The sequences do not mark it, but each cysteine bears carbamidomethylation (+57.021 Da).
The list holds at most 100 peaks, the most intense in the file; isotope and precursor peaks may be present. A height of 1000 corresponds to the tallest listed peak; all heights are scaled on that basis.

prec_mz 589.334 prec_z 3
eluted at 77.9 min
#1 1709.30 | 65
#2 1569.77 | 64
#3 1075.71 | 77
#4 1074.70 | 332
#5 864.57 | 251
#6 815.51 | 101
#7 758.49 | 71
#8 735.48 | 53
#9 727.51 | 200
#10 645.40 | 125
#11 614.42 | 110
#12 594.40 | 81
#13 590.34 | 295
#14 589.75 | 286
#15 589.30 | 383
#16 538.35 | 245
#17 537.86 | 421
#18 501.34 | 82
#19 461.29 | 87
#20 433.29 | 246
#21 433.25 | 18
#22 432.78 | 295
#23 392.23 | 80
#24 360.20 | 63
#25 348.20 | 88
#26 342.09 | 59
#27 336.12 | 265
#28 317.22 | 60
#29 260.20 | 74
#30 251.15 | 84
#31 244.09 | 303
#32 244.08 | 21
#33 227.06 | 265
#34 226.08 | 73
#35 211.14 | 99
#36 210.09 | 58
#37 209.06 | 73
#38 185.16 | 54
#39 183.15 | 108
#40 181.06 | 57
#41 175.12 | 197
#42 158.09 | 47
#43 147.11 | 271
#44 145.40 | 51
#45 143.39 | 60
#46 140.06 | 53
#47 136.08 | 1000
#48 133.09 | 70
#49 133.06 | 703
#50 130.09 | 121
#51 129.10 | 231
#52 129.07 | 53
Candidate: DQDGYLPLHLLALGLK
ID confidence: 99%
Mods: none
Molecular formula: C82H132N20O23
Theoretical neutral mass: 1764.9774 Da
Explained intensity: 66%
Bonds covered: 10 of 15
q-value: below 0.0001
Source protein: Ion transport domain-containing protein (PTTT1_LOCUS20334, A0A8J9T2A1)
Neutral mass: 1764.980 Da
Residues whose order the peaks leave open: D1-Q2, D3-Y5, P7-L8, A12-L13
Interpreted peaks: 147.11: y1 +K, 260.20: y2 +L, 317.22: y3 +G, 501.34: y5 +AL, 614.42: y6 +L, 727.51: y7 +L, 864.57: y8 +H, 432.78: y8++, 1074.70: y10 +PL, 537.86: y10++, 594.40: y11++ +L, 244.09: b2 +DQ, 129.10: y1-H2O, 130.09: y1-NH3, 226.08: b2-H2O, 227.06: b2-NH3, 342.09: b3-NH3, 183.15: internal-LP-CO, 211.14: internal-LP, 251.15: internal-LH, 336.12: internal-DGY, 348.20: internal-PLH, 461.29: internal-LPLH, 645.40: internal-PLHLLA, 136.08: imm. Y, 433.29: y8++ 13C, 538.35: y10++ 13C, 1075.71: y10 13C

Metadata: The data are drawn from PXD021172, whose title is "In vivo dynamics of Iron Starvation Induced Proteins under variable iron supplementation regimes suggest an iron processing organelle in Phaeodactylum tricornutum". The material is from Phaeodactylum tricornutum. Sample details: material: cells. Digestion of the proteins employed trypsin. The mass spectrometer was Q Exactive Plus.